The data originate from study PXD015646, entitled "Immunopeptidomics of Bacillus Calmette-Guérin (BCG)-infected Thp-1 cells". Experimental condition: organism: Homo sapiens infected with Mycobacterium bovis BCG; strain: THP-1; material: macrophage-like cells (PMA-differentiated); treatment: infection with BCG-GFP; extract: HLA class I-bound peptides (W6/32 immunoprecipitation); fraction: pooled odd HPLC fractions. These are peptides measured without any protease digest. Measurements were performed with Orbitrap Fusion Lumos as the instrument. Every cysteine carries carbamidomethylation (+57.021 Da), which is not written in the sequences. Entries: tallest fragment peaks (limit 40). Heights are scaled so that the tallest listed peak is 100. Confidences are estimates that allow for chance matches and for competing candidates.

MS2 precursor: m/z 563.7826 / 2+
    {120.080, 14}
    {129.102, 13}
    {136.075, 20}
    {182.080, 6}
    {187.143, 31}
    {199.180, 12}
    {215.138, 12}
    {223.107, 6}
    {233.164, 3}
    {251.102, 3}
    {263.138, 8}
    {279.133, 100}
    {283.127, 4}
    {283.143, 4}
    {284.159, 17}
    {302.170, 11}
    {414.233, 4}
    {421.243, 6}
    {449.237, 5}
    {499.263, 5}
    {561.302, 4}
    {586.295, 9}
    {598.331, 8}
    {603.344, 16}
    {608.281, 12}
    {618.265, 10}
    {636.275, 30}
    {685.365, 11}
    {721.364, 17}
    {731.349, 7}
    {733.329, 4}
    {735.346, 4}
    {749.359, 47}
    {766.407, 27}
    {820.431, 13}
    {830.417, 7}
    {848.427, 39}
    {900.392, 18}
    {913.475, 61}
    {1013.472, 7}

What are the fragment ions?
182.080 is y1, 279.133 is y2, 251.102 is b2, 636.275 is b5, 749.359 is b6, 848.427 is b7, 618.265 is b5-H2O, 731.349 is b6-H2O, 830.417 is b7-H2O, 223.107 is a2, 608.281 is a5, 721.364 is a6, 820.431 is a7, 499.263 is internal FTHI, 120.080 is F immonium, 136.075 is Y immonium

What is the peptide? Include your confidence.
YSFTHIVPY 98%

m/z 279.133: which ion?
m/z 279.133 is identified as y2, representing the last 2 residues (PY), charge 1+.

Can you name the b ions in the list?
b2, b5, b6 and b7.

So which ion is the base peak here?
m/z 279.133 represents y2, namely the last 2 residues (PY), charge 1+.

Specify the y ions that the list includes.
y1 and y2.